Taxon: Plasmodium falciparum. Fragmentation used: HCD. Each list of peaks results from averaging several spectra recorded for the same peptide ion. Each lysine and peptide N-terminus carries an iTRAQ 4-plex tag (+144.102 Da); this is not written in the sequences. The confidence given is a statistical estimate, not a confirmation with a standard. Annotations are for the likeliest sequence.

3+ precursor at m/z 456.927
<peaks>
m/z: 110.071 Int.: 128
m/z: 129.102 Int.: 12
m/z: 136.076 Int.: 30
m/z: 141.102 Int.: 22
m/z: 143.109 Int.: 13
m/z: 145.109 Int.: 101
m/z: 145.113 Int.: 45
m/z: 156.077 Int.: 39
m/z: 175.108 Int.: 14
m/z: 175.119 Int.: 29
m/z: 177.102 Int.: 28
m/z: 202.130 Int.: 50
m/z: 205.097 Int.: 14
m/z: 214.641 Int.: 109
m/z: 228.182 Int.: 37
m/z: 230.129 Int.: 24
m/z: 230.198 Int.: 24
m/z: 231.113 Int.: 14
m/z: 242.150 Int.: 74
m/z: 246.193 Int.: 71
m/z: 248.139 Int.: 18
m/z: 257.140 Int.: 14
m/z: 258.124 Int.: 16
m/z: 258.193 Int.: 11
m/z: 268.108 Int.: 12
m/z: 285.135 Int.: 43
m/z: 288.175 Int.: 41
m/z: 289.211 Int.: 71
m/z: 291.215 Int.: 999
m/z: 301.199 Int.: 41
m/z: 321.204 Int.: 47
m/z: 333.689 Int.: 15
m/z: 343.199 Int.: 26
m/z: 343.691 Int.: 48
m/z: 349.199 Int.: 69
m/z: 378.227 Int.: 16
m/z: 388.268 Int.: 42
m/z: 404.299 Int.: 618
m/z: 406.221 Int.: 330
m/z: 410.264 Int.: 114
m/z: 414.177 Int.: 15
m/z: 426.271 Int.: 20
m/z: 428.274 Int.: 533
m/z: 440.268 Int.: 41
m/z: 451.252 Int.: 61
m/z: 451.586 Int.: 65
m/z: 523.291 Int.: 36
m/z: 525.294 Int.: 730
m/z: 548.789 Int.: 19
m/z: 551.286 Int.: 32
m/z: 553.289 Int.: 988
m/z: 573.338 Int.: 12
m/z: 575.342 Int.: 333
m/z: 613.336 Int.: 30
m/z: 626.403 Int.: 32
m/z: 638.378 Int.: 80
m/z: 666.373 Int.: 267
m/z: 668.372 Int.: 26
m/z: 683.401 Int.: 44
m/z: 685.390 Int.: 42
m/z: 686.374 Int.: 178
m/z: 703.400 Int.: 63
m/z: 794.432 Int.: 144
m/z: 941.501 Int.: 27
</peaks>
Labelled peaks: y1 291.215, b4 553.289, a4 525.294, y2 428.274, y3 575.342, b3 406.221, b5 666.373, y4-NH3 686.374, b6 794.432, imm(H) 110.071, y2-H2O 410.264, y2(2+) 214.641, whole tag 145.109, a5 638.378, int. IQ 242.150, b2 349.199, p-NH3(3+)+i 451.586, y4 703.400, p-NH3(3+) 451.252, b1 202.130, y4-NH3(2+) 343.691, a2 321.204, int. FH 285.135, y4-H2O 685.390, y3(2+) 288.175, int. FG-CO 177.102, b7 941.501, a3 378.227, int. FH-CO 257.140, int. FG 205.097
Peptide: GFGFIQFHK (prob. 99%)
Modifications: only the fixed ones
Theoretical neutral mass: 1367.7594 Da
Bond coverage: 8 of 8
Order not fixed by the main ion series: none